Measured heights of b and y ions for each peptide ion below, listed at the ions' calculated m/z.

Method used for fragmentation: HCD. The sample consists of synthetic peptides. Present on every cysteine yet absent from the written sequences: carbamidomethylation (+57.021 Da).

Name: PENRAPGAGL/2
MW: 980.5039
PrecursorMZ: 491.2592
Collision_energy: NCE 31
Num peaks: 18
132.102 43 y1
189.123 70 y2
227.103 21 b2
260.160 5 y3
284.646 18 b5^2
361.683 23 b7^2
397.201 37 b8^2
414.235 39 y5
425.712 29 b9^2
485.272 5 y6
497.247 26 b4
568.284 46 b5
641.373 8 y7
722.358 38 b7
755.416 94 y8
793.395 57 b8
850.417 62 b9
884.458 100 y9

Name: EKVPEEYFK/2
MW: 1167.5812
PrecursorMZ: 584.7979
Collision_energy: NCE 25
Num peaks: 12
147.113 3 y1
258.145 12 b2
294.181 2 y2
357.213 44 b3
406.695 3 y6^2
456.229 2 y7^2
457.245 3 y3
520.277 4 y8^2
586.287 3 y4
715.330 2 y5
812.383 100 y6
911.451 27 y7

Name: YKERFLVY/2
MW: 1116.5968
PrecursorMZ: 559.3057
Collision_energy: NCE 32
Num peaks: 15
182.081 74 y1
281.150 24 y2
292.166 8 b2
362.692 4 b5^2
419.235 56 b6^2
421.208 3 b3
468.769 64 b7^2
477.774 21 y7^2
577.309 9 b4
697.403 13 y5
724.378 14 b5
826.446 93 y6
837.462 100 b6
936.530 60 b7
954.541 23 y7

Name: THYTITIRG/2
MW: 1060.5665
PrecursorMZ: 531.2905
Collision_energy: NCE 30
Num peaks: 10
239.114 74 b2
345.224 1 y3
402.177 19 b3
446.272 7 y4
480.767 30 y8^2
493.775 2 b8^2
503.225 3 b4
559.356 8 y5
660.404 38 y6
823.467 100 y7

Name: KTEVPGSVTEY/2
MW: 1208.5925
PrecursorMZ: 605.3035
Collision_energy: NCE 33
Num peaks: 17
182.081 100 y1
230.150 9 b2
311.124 8 y2
350.187 6 b7^2
359.193 12 b3
412.171 16 y3
450.245 15 b9^2
458.261 98 b4
511.240 2 y4
555.314 5 b5
612.335 13 b6
699.367 78 b7
752.346 83 y7
798.436 71 b8
851.415 3 y8
899.483 44 b9
1028.526 37 b10

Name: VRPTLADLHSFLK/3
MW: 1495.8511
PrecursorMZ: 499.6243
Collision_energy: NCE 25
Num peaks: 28
147.113 26 y1
256.177 7 b2
260.197 4 y2
284.184 3 b5^2
316.182 29 y5^2
319.703 5 b6^2
372.724 100 y6^2
377.216 9 b7^2
407.265 3 y3
430.237 9 y7^2
433.758 3 b8^2
454.277 9 b4
465.756 10 y8^2
494.297 43 y4
502.288 23 b9^2
522.298 2 y9^2
545.804 20 b10^2
567.361 18 b5
619.338 26 b11^2
621.348 10 y11^2
631.356 29 y5
638.398 8 b6
675.880 37 b12^2
744.440 5 y6
753.425 75 b7
859.467 10 y7
866.509 16 b8
930.504 5 y8

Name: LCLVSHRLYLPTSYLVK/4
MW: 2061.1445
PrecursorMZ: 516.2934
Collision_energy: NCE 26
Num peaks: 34
147.113 10 y1
246.181 8 y2
261.668 2 y4^2
274.122 22 b2
305.184 3 y5^2
359.265 12 y3
381.543 13 b9^3
387.206 4 b3
404.234 33 y7^2
419.238 10 b10^3
433.737 4 b7^2
451.588 1 b11^3
485.271 2 b12^3
486.274 2 b4
490.279 13 b8^2
522.329 15 y4
571.811 72 b9^2
573.307 3 b5
597.017 4 y15^3
609.361 40 y5
628.353 100 b10^2
639.354 2 b16^3
650.361 8 y16^3
676.879 1 b11^2
710.408 21 y6
727.403 7 b12^2
745.430 1 y12^2
770.919 5 b13^2
788.946 4 y13^2
807.461 26 y7
838.480 2 y14^2
852.451 2 b14^2
1142.614 2 b9
1255.698 1 b10

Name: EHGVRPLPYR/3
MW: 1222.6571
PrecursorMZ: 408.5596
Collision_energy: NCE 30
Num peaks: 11
175.119 8 y1
218.121 2 y3^2
267.109 7 b2
338.182 2 y2
401.240 6 y6^2
435.235 17 y3
450.774 7 y7^2
479.285 100 y8^2
547.815 6 y9^2
548.319 4 y4
645.372 15 y5

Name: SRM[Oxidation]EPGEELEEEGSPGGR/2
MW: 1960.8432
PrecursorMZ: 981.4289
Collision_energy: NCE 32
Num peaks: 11
175.119 17 y1
244.140 17 b2
386.215 50 y4
520.218 50 b4
530.268 67 y6
659.311 33 y7
721.823 33 y14^2
788.353 33 y8
1030.480 33 y10
1159.523 33 y11
1442.639 100 y14

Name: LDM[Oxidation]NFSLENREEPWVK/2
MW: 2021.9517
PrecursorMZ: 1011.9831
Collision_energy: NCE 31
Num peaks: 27
147.113 43 y1
229.118 22 b2
246.181 60 y2
376.154 20 b3
432.261 10 y3
490.197 12 b4
529.313 100 y4
637.265 10 b5
747.830 18 b12^2
787.398 8 y6
796.357 8 b13^2
824.410 10 y13^2
889.396 8 b14^2
897.928 25 y14^2
938.930 8 b15^2
943.500 8 y7
955.441 15 y15^2
1057.542 30 y8
1186.585 25 y9
1299.669 22 y10
1365.610 10 b11
1386.701 67 y11
1494.653 48 b12
1533.770 15 y12
1647.812 12 y13
1777.785 8 b14
1876.853 5 b15

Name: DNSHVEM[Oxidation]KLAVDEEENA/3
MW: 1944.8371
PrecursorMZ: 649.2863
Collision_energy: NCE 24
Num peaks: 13
204.098 36 y2
454.168 6 b4
535.750 9 b9^2
571.269 26 b10^2
620.803 53 b11^2
678.317 38 b12^2
682.279 9 b6
742.838 43 b13^2
807.359 100 b14^2
815.375 5 y14^2
829.315 8 b7
871.881 94 b15^2
928.902 29 b16^2

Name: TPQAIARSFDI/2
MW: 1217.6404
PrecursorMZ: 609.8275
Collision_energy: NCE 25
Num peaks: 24
132.102 9 y1
199.108 20 b2
247.129 16 y2
327.166 8 b3
394.197 2 y3
398.203 28 b4
413.233 3 b8^2
481.229 1 y4
486.767 8 b9^2
510.777 17 y9^2
511.287 19 b5
544.280 47 b10^2
559.304 100 y10^2
582.325 5 b6
637.330 12 y5
708.367 40 y6
738.426 5 b7
821.452 36 y7
825.458 3 b8
892.489 44 y8
972.526 10 b9
1020.547 29 y9
1087.553 5 b10
1117.600 2 y10

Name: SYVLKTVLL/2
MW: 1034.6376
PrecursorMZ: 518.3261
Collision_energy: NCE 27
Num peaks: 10
132.102 65 y1
245.186 40 y2
251.103 100 b2
350.171 35 b3
463.255 6 b4
573.397 33 y5
686.481 60 y6
692.398 15 b6
785.549 90 y7
904.550 31 b8